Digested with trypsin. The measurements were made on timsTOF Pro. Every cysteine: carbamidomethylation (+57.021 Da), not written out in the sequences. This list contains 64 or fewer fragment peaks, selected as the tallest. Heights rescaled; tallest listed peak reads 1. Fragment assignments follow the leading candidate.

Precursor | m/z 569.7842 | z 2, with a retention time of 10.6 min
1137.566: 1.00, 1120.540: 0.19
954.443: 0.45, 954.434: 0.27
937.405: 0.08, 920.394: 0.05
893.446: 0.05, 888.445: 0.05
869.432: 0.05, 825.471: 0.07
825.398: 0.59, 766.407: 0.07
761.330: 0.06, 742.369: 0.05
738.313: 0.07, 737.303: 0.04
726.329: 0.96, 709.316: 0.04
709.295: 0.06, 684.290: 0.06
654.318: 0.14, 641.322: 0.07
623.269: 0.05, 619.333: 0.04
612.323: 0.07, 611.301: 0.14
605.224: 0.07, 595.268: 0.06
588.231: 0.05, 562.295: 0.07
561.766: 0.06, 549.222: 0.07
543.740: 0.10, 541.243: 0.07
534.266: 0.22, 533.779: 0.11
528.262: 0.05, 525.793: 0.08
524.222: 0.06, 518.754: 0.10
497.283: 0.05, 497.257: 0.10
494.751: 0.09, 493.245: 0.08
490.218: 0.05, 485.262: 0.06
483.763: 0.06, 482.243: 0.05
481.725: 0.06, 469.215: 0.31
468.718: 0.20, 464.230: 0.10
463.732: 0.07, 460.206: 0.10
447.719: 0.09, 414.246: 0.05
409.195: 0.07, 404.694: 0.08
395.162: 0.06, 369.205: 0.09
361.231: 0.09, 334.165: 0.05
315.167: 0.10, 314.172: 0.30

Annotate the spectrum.
369.21 [y_3 +GHR], 497.26 [y_4 +Q], 611.30 [y_5 +N], 726.33 [y_6 +D], 825.40 [y_7 +V], 954.44 [y_8 +E], 534.27 [y_9^2 +L], 314.17 [b_3 +ALE], 528.26 [b_5 +VD], 709.30 [y_6-NH3], 404.69 [y_7-NH3^2], 937.41 [y_8-NH3], 468.72 [y_8-H2O^2], 469.22 [y_8-NH3^2]

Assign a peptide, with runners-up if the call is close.
1. ALEVDNQGHR | high

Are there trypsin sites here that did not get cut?
Zero.